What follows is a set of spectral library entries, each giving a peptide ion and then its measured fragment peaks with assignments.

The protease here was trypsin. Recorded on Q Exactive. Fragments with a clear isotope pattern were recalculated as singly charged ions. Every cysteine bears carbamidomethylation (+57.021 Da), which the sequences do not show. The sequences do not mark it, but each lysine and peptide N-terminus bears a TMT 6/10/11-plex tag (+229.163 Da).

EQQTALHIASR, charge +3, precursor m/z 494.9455
120.081 142, 158.093 144 = y1-NH3, 166.061 116, 175.119 550 = y1,
223.155 198, 230.170 357 = intact tag, 235.119 309, 245.124 77 = y2-NH3,
248.181 999, 333.188 253 = y3, 359.213 208 = b1, 446.272 409 = y4,
446.746 205, 472.272 87, 474.240 205, 484.273 91,
487.272 279 = b2, 501.294 247, 504.298 133, 515.331 133,
559.304 104, 583.331 458 = y5, 587.324 84, 615.331 243 = b3,
696.416 127 = y6, 698.337 132, 698.368 209 = b4-H2O, 715.383 94,
716.379 244 = b4, 742.363 82, 755.425 98, 767.453 75 = y7,
787.415 257 = b5, 829.473 75, 831.439 80, 834.450 72,
875.480 219, 900.499 104 = b6, 941.620 98, 988.564 334
Posterior probability: 99%